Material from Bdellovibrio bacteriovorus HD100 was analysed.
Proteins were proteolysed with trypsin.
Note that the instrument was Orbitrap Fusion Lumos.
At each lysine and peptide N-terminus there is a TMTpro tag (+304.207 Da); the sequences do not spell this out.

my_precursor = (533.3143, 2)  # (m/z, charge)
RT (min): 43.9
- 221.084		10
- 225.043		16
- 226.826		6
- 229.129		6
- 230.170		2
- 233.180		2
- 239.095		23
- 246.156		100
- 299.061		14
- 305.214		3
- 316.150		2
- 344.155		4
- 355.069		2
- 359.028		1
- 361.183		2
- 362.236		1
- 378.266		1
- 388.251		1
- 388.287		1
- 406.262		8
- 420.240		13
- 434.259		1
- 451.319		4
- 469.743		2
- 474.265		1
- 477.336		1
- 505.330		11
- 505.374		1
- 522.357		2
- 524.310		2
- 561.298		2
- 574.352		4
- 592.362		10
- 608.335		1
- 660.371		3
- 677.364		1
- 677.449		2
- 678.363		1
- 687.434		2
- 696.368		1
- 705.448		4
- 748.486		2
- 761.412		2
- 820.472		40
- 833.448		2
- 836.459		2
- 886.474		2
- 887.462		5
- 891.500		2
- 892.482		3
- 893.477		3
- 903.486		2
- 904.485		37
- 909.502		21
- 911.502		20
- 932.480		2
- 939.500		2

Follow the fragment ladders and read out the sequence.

Taking the precursor at m/z 533.3143 with its charge of 2+, we get a neutral mass of 1064.614 Da.

Reading from the C-terminal end, the y series starts at water plus a proton (19.018):
y2 246.156: +227.138 = maybe A + R, or L/I + N, or Q + V; order not shown
y3 361.183: +115.027 = D
y4 474.265: +113.082 = L/I
y5 561.298: +87.033 = S
y6 660.371: +99.073 = V
Step from the last y ion to MH+: 405.25 = T with the terminal +304.21

Start at 1.007 (a proton) and follow the b series from the N-terminus:
b1 406.262: +405.255 = T with the terminal +304.21
b2 505.330: +99.068 = V
b3 592.362: +87.032 = S
b4 705.448: +113.086 = L/I
b5 820.472: +115.024 = D
From the final b ion to the whole peptide (MH+ minus water): 227.14 = maybe A + R, or L/I + N, or Q + V; order not shown

Sequence with mass gaps: TVSLD<gap 227.138>. L = Leu or Ile.

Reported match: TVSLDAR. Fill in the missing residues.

227.138 Da is AR, whose residues add up to 227.138.
Its calculated mass is 1064.615 Da, and the precursor gives 1064.614.

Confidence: firm
Annotation: {"246.16": "y2+", "361.18": "y3+", "474.27": "y4+", "561.30": "y5+", "660.37": "y6+", "406.26": "b1+", "505.33": "b2+", "592.36": "b3+", "705.45": "b4+", "820.47": "b5+", "229.13": "y2-NH3+", "344.16": "y3-NH3+", "574.35": "b3-H2O+", "687.43": "b4-H2O+", "378.27": "a1+", "477.34": "a2+", "677.45": "a4+", "524.31": "p-H2O++", "316.15": "internal SLD", "305.21": "tag ion"}